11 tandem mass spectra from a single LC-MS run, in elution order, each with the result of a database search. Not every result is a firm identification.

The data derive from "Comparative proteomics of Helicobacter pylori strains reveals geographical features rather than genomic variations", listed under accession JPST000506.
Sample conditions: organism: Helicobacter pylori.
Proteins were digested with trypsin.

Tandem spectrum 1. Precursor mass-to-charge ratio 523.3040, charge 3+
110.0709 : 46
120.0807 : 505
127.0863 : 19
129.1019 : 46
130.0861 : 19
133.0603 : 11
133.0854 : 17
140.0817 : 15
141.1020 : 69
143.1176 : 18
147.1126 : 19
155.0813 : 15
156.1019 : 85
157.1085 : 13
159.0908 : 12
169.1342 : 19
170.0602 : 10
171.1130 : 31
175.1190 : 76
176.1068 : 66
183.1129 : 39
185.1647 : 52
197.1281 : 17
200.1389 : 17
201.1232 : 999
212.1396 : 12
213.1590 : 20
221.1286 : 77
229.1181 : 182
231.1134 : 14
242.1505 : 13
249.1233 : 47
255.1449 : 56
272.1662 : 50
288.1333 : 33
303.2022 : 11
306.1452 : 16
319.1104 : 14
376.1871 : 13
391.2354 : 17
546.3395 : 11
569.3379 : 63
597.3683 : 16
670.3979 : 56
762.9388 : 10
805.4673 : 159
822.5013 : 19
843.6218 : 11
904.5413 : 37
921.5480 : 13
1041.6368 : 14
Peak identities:
- imm. F, 120.08
- int. GI-CO, 143.12
- y1-H2O, 157.11
- int. VP-CO, 169.13
- int. GI, 171.11
- y1, 175.12
- int. IV-CO, 185.16
- int. VP, 197.13
- a2, 201.12
- int. IV, 213.16
- int. FT-CO, 221.13
- b2, 229.12
- int. FT-H2O, 231.11
- int. FT, 249.12
- y2-NH3, 255.14
- int. FTG-H2O, 288.13
- int. FTG, 306.15
- b3, 376.19
- y10(2+), 546.34
- y5, 569.34
- y12(2+), 670.40
- y7-NH3, 805.47
- y7, 822.50
- y8-NH3, 904.54
Peptide: DIFTGIVPRPSIPR
Confidence in the match: 99%
Theoretical neutral mass: 1566.8882 Da
Taxon: Helicobacter pylori

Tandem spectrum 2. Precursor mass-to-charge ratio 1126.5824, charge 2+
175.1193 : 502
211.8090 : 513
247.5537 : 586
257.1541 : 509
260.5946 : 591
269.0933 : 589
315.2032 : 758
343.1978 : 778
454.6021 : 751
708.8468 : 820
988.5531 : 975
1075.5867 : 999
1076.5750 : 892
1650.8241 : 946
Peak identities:
- y1, 175.12
- a4, 315.20
- b4, 343.20
- y13-NH3(2+), 708.85
- y9, 988.55
- y10, 1075.59
Peptide: LTGALFSEDKDSPYANLIAAR
Confidence in the match: 60%

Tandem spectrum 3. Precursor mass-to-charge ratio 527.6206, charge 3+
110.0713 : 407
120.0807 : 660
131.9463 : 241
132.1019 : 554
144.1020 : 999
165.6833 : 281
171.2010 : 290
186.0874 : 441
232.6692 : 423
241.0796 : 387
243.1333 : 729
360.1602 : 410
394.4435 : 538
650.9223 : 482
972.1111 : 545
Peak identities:
- imm. H, 110.07
- y1, 132.10
- b2, 186.09
- y2-H2O, 243.13
Peptide: NAILANHITLMQEL
Confidence in the match: 60%

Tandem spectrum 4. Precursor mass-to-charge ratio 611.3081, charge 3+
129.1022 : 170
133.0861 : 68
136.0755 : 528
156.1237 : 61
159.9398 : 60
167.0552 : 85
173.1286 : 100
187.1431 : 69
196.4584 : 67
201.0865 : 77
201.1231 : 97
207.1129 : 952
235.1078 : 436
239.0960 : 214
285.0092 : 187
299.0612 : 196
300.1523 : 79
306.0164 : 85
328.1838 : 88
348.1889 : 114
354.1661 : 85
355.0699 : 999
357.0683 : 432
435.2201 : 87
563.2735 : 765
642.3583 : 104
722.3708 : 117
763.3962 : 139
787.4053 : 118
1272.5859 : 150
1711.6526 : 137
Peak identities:
- y1-H2O, 129.10
- imm. Y, 136.08
- int. SI-CO, 173.13
- int. SI, 201.12
- a2, 207.11
- b2, 235.11
- y4, 348.19
- y5, 435.22
- y7, 563.27
- y9, 763.40
- b8-H2O, 787.41
Peptide: SFADILTGYTSIGASGSGK
Confidence in the match: 90%
Theoretical neutral mass: 1830.9000 Da

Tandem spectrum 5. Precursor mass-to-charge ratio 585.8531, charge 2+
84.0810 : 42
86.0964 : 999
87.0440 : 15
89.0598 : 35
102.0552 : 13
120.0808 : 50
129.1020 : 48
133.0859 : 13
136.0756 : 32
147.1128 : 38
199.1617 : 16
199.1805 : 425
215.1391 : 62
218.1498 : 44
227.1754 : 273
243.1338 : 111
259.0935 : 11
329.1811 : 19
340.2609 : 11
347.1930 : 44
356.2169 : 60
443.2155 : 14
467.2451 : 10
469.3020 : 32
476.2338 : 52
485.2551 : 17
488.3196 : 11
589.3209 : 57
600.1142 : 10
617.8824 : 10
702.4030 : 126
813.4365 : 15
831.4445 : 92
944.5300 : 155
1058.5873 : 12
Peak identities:
- imm. K-NH3, 84.08
- imm. L/I, 86.10
- imm. E, 102.06
- y1-H2O, 129.10
- y1, 147.11
- a2, 199.18
- int. LE-CO, 215.14
- y2, 218.15
- b2, 227.18
- int. LE, 243.13
- int. EE, 259.09
- y3-H2O, 329.18
- b3, 340.26
- y3, 347.19
- int. LLE, 356.22
- int. LEEA, 443.22
- b4, 469.30
- y4, 476.23
- y5, 589.32
- y6, 702.40
- y7-H2O, 813.44
- y7, 831.44
- y8, 944.53
Peptide: LLLELLEEAK
Confidence in the match: 99%
Theoretical neutral mass: 1169.6907 Da
Taxon: Helicobacter pylori

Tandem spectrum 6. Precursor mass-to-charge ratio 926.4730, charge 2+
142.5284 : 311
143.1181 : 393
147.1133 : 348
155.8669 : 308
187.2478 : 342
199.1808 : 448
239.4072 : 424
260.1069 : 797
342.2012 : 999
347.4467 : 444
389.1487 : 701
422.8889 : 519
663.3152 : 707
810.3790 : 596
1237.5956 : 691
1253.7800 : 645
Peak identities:
- y1, 147.11
- b2, 260.11
- b3, 389.15
- y5, 663.32
- y6, 810.38
Peptide: MQEIIGASLVFLC[Carbamidomethyl]NEK
Confidence in the match: 90%
Theoretical neutral mass: 1850.9270 Da
Taxon: Helicobacter pylori

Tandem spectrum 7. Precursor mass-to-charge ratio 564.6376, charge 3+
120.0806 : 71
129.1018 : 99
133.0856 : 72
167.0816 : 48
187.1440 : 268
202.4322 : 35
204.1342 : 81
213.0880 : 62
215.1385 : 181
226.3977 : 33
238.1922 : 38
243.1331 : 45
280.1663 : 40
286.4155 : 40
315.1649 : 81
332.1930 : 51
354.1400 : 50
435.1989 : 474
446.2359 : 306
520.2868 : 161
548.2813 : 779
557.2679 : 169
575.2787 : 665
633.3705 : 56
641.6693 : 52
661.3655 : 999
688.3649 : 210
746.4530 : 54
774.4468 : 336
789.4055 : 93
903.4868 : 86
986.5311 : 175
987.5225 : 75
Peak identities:
- y1-H2O, 129.10
- int. TL-CO, 187.14
- y2, 204.13
- int. TL, 215.14
- int. IE, 243.13
- y3-NH3, 315.16
- y3, 332.19
- b4, 435.20
- y4, 446.24
- a5, 520.29
- b5, 548.28
- y5-H2O, 557.27
- y5, 575.28
- a6, 633.37
- b6, 661.37
- y6, 688.36
- a7, 746.45
- b7, 774.45
- y7, 789.41
- b8, 903.49
- b9-H2O, 986.53
- b9-NH3, 987.52
Peptide: [Gln->pyro-Glu]-QSVHLLIETLENQGK
Confidence in the match: 99%
Theoretical neutral mass: 1690.8890 Da
Taxon: Helicobacter pylori

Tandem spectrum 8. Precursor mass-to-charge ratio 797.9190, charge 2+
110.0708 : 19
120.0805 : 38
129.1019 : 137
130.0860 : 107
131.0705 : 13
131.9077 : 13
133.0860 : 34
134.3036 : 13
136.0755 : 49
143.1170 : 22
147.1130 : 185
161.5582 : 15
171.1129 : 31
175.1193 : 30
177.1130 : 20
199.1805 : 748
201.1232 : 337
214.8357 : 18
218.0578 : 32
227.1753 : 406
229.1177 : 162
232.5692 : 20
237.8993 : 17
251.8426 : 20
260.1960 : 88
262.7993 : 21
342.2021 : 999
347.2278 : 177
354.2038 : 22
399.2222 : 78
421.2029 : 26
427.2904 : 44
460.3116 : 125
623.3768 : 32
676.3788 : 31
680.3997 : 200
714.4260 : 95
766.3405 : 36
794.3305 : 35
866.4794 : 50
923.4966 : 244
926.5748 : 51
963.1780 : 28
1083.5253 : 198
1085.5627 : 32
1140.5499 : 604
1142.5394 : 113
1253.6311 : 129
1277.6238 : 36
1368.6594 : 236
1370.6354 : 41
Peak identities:
- y1-H2O, 129.10
- y1-NH3, 130.09
- imm. Y, 136.08
- int. IG-CO, 143.12
- y1, 147.11
- int. IG, 171.11
- a2, 199.18
- int. LS, 201.12
- int. GC[Carbamidomethyl], 218.06
- b2, 227.18
- int. LD, 229.12
- y2, 260.20
- b3, 342.20
- y3, 347.23
- int. LDIG, 399.22
- y4, 460.31
- y5, 623.38
- y6, 680.40
- y7, 866.48
- y8, 923.50
- y9, 1083.53
- y10, 1140.55
- y11, 1253.63
- y12, 1368.66
Peptide: LLDIGC[Carbamidomethyl]GWGYLSIK
Confidence in the match: 99%
Theoretical neutral mass: 1593.8225 Da

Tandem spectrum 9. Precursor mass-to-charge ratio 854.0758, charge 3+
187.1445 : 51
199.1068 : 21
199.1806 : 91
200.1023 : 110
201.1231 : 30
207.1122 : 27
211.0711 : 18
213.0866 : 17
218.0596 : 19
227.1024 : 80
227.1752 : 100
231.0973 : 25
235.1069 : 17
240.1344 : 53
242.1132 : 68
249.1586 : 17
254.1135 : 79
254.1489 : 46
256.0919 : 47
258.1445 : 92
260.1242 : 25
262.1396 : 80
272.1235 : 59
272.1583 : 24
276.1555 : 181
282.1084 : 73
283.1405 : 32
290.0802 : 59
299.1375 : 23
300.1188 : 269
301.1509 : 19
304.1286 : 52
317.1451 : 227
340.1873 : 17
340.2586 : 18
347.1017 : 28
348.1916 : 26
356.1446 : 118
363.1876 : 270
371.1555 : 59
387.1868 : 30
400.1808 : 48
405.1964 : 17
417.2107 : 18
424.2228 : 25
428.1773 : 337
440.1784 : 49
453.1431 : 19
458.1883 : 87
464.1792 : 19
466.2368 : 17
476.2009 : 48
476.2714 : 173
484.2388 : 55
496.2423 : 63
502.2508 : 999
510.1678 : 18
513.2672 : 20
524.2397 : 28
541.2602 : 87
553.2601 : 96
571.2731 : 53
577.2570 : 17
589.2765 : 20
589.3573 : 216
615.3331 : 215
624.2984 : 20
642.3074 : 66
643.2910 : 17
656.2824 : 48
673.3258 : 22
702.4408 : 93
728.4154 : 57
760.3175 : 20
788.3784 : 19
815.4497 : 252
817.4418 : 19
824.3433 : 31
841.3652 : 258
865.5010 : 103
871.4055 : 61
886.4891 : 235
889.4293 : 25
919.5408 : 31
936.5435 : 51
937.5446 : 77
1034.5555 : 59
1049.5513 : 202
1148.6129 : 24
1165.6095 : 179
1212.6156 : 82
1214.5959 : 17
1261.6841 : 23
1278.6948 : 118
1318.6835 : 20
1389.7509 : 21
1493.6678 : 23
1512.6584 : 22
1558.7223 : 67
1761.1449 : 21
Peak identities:
- b3-H2O, 242.11
- int. SIA-H2O, 254.15
- y2-H2O, 258.14
- b3, 260.12
- int. SIA, 272.16
- y2, 276.16
- int. AQT-H2O, 283.14
- int. AQT, 301.15
- int. LPE, 340.19
- int. GC[Carbamidomethyl]E, 347.10
- int. PEE, 356.14
- b4-H2O, 371.16
- y3-H2O, 387.19
- y3, 405.20
- int. C[Carbamidomethyl]EY, 453.14
- b5-H2O, 458.19
- b5, 476.20
- y4-H2O, 484.24
- y4, 502.25
- int. GC[Carbamidomethyl]EY, 510.17
- b6-H2O, 571.27
- b6, 589.28
- y5, 615.33
- b7-H2O, 642.31
- y6, 728.42
- b8, 788.38
- y7, 815.45
- y8, 886.49
- b9, 889.43
- y9, 1049.55
- y10, 1212.62
- b14-H2O, 1493.67
- y13, 1558.72
Peptide: SATESIAQTLGC[Carbamidomethyl]EYYASLLPEEK
Confidence in the match: 99%
Theoretical neutral mass: 2559.2051 Da

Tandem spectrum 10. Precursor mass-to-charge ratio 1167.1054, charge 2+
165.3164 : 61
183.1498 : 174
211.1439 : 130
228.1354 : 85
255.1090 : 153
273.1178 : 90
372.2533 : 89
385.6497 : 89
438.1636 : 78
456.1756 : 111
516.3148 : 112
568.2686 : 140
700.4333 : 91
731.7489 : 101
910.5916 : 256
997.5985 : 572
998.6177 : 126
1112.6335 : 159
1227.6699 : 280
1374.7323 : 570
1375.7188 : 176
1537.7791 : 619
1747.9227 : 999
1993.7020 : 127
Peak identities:
- int. PI-CO, 183.15
- int. PI, 211.14
- int. LN, 228.14
- int. NGT-H2O, 255.11
- int. NGT, 273.12
- y4, 516.31
- b6-H2O, 568.27
- y6, 700.43
- y9, 997.60
- y10, 1112.63
- y11, 1227.67
- y12, 1374.73
- y13, 1537.78
- y15, 1747.92
Peptide: ALNGTEPIYFDDSPLALEVIR
Confidence in the match: 90%
Theoretical neutral mass: 2332.1951 Da
Taxon: Helicobacter pylori

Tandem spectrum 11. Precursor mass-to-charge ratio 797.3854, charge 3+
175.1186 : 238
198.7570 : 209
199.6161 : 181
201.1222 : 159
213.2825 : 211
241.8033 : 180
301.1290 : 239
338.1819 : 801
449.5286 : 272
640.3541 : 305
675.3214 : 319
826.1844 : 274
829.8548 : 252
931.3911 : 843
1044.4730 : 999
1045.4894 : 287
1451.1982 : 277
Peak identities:
- y1, 175.12
- int. VT, 201.12
- b2, 301.13
- y2, 338.18
- b5, 675.32
- y7, 931.39
- y8, 1044.47
Peptide: HYQFVTTINEILNNYSDYR
Confidence in the match: 90%
Theoretical neutral mass: 2389.1339 Da
Taxon: Helicobacter pylori